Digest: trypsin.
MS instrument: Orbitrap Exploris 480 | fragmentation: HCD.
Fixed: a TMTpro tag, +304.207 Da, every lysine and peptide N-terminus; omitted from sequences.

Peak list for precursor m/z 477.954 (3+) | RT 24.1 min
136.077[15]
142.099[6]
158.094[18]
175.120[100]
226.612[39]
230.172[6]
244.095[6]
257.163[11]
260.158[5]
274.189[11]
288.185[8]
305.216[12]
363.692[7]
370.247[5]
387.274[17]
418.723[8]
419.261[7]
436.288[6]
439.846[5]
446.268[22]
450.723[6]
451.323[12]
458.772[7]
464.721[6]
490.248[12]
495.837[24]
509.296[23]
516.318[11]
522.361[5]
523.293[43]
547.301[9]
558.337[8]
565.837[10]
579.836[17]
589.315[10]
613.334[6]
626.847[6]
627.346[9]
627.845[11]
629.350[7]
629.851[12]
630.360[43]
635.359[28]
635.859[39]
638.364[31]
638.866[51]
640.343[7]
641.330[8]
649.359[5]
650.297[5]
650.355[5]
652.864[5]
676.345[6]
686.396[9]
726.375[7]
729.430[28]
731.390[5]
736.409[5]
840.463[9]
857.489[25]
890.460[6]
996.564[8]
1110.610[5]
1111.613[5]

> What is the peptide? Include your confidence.
NRQVNELVR (99%)

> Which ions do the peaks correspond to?
158.094 is y1-NH3, 175.120 is y1, 244.095 is int. NE, 257.163 is y2-NH3, 274.189 is y2, 288.185 is b2++, 305.216 is cleaved tag, 370.247 is y3-NH3, 387.274 is y3, 419.261 is b1, 458.772 is b5++, 516.318 is y4, 523.293 is b6++, 558.337 is b2-NH3, 579.836 is b7++, 613.334 is y5-NH3, 630.360 is y5, 686.396 is b3-NH3, 729.430 is y6, 840.463 is y7-NH3, 857.489 is y7, 996.564 is y8-NH3

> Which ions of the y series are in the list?
y1, y2, y3, y4, y5, y6 and y7.

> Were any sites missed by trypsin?
The sequence shows 1: after R2.

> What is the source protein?
Platelet-activating factor acetylhydrolase IB subunit alpha1 (Pafah1b3, Q61205), residues 153 to 161.

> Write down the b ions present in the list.
b1, b2, b5, b6 and b7.